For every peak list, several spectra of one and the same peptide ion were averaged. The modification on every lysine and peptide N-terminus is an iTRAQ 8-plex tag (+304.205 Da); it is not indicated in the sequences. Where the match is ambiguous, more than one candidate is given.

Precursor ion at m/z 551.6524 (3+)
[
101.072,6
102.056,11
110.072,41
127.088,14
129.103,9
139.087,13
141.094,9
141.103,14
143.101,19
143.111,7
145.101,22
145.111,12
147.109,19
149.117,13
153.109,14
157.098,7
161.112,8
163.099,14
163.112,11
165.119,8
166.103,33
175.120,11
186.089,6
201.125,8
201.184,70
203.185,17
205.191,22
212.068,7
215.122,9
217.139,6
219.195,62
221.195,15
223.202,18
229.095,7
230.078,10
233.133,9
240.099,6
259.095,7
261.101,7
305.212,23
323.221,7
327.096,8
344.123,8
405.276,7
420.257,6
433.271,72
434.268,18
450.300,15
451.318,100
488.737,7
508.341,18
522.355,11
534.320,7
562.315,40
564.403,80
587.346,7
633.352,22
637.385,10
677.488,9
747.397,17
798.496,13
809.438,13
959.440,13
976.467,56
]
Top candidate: QEANNDILK
How sure: 0.99
Modifications: only the fixed ones
Chemical formula: C57[13C]14H121N19[15N]2O23
Order taken from the database: N5-D6
Peak identities:
[
101.072,6 immonium Q
102.056,11 immonium E
110.072,41 unknown
127.088,14 unknown
129.103,9 unknown
139.087,13 unknown
141.094,9 unknown
141.103,14 unknown
143.101,19 unknown
143.111,7 unknown
145.101,22 unknown
145.111,12 unknown
147.109,19 unknown
149.117,13 unknown
153.109,14 unknown
157.098,7 unknown
161.112,8 unknown
163.099,14 unknown
163.112,11 unknown
165.119,8 unknown
166.103,33 unknown
175.120,11 unknown
186.089,6 unknown
201.125,8 unknown
201.184,70 unknown
203.185,17 unknown
205.191,22 unknown
212.068,7 unknown
215.122,9 unknown
217.139,6 unknown
219.195,62 unknown
221.195,15 unknown
223.202,18 unknown
229.095,7 unknown
230.078,10 unknown
233.133,9 unknown
240.099,6 unknown
259.095,7 unknown
261.101,7 unknown
305.212,23 tag ion
323.221,7 unknown
327.096,8 unknown
344.123,8 internal NND
405.276,7 a1
420.257,6 unknown
433.271,72 b1
434.268,18 b1 13C
450.300,15 unknown
451.318,100 y1
488.737,7 unknown
508.341,18 unknown
522.355,11 unknown
534.320,7 a2
562.315,40 b2
564.403,80 y2
587.346,7 unknown
633.352,22 b3
637.385,10 unknown
677.488,9 y3
747.397,17 b4
798.496,13 unknown
809.438,13 unknown
959.440,13 b6-NH3
976.467,56 b6
]

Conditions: Biological source: Escherichia coli. MS/MS fragmentation: HCD.